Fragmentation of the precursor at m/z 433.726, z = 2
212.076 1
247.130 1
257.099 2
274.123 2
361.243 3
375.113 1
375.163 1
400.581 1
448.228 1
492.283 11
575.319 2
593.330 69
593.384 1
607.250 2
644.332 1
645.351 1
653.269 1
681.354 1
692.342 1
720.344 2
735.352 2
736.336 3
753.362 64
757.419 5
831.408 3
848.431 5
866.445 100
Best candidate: MAATMK[hydroxyisobutyryl]K
Match probability: 0.65
Alternatives: LC[Carbamidomethyl]SIM[Oxidation]VK (0.05); MAATMKK[hydroxyisobutyryl] (0.05); other (0.25)
Neutral mass: 865.437 Da
What each peak is, taking the likeliest candidate: 274.123: b3, 361.243: y2, 375.163: b4, 492.283: y3, 575.319: y4-18, 593.330: y4, 692.342: a6, 720.344: b6, 866.445: p

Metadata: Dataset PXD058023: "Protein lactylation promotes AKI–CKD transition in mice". The sample comes from Mus musculus. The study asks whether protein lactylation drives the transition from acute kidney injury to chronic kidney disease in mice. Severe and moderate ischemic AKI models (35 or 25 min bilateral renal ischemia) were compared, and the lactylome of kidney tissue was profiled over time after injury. Digestion: trypsin. Which instrument? timsTOF Pro. The software merged each recognised isotope cluster into one peak at charge 1.